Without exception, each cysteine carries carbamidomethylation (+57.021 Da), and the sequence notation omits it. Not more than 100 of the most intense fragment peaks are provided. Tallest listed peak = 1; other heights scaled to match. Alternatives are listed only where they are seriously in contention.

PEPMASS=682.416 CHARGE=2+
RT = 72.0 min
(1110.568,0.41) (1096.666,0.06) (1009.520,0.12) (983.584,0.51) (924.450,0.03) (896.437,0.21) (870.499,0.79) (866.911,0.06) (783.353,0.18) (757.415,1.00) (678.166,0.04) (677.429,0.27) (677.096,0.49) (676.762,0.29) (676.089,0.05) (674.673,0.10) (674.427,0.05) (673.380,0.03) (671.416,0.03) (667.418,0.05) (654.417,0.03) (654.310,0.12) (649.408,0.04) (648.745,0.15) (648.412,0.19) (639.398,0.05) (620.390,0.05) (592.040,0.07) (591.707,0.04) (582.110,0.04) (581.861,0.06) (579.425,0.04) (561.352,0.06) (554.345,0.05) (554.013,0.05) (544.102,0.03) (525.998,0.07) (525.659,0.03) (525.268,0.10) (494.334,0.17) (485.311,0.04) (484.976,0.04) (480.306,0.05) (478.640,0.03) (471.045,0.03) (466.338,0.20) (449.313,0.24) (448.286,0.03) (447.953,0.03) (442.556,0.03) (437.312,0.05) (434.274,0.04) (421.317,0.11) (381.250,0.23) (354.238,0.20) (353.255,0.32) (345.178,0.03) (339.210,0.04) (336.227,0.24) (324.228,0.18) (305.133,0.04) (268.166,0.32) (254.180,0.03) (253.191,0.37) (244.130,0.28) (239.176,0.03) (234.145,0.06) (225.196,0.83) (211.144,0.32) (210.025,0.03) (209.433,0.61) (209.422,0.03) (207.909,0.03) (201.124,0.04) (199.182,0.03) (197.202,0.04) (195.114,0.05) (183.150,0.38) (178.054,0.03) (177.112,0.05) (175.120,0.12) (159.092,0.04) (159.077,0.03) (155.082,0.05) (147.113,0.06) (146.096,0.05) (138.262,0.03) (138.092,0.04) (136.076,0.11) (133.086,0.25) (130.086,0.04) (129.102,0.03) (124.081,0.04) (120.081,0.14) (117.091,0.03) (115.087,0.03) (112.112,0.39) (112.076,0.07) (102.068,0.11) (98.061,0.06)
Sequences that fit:
1) LGPLILPWWIR | near certain
Molecular formula: C70H106N16O12; Theoretical neutral mass: 1362.8176 Da; Share of listed intensity explained: 29%; Cleavages seen: 5 of 10; Protein's organism: Synechocystis sp.; Precursor neutral mass: 1362.817 Da; Order not fixed by the main ion series: L1-P3, P7-I10
Assigned peaks: 175.120 (y1+), 757.415 (y5+), 870.499 (y6+), 983.584 (y7+), 1096.666 (y8+), 268.166 (b3+), 381.250 (b4+), 494.334 (b5+), 353.255 (a4+), 466.338 (a5+), 324.228 (int. PLI), 437.312 (int. PLIL), 159.092 (imm(W))

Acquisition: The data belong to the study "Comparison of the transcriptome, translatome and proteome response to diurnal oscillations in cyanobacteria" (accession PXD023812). Sample origin: Synechocystis sp. PCC 6803 substr. GT-I. Sample conditions: strain: PCC 6803 substrain GT-I; material: cells; medium: BG-11; setting: turbidostat photobioreactor, artificial day-night light regime, 7% CO2. Proteolytic enzyme: trypsin. Setup: Q Exactive HF, HCD.